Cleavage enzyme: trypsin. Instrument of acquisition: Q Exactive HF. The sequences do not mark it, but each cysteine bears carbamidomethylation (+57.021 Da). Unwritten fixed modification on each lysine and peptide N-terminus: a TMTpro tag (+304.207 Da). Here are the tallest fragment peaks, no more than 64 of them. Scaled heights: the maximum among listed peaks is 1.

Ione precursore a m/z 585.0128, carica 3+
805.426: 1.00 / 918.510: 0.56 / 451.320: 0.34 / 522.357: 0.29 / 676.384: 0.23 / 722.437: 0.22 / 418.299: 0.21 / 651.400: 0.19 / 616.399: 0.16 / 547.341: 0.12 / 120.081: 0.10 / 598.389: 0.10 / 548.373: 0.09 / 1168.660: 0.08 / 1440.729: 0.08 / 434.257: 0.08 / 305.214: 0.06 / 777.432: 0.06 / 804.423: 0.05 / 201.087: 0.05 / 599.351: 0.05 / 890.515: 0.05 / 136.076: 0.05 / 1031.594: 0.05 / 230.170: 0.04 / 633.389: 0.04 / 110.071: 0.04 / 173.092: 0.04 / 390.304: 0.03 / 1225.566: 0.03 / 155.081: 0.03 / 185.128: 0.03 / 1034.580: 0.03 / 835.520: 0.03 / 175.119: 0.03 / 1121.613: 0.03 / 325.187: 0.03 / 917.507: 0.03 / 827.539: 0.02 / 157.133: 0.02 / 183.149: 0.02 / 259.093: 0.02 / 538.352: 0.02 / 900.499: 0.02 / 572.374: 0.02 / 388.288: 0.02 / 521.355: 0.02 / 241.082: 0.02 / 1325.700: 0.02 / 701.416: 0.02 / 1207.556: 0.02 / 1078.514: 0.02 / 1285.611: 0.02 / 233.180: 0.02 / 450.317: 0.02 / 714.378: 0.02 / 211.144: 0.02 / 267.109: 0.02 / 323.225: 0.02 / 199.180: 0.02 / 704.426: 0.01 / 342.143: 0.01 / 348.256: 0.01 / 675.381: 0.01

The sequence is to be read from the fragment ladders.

Precursor m/z 585.0128, charge 3+, neutral mass 1752.017 Da.

y series, read from the C-terminus, beginning at water plus a proton (19.018):
y1 451.320: +432.302 = K(+304.21)
y2 522.357: +71.037 = A
y3 651.400: +129.043 = E
y4 722.437: +71.037 = A
y5 835.520: +113.083 = L/I
MH+ - last y ion: 917.50 = an open gap

Series: b; read from: N-terminus; start: a proton (1.007):
b1 434.257: +433.250 = E with the terminal +304.21
b2 547.341: +113.084 = L/I
b3 676.384: +129.043 = E
b4 805.426: +129.042 = E
b5 918.510: +113.084 = L/I
b6 1031.594: +113.084 = L/I

The peptide in the match is EIEELLAEAK, at 1752.017 Da by calculation. The masses do not tell L from I, so that choice is not read from the ladders.

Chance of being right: 99%
Interpreted peaks:
157.133: int. LA-CO
173.092: int. AE-CO
185.128: int. LA
201.087: int. AE
241.082: int. EE-H2O
259.093: int. EE
305.214: whole tag
434.257: b(1)
451.320: y(1)
522.357: y(2)
547.341: b(2)
633.389: y(3)-H2O
651.400: y(3)
676.384: b(3)
704.426: y(4)-H2O
722.437: y(4)
777.432: a(4)
805.426: b(4)
835.520: y(5)
890.515: a(5)
900.499: b(5)-H2O
918.510: b(5)
1031.594: b(6)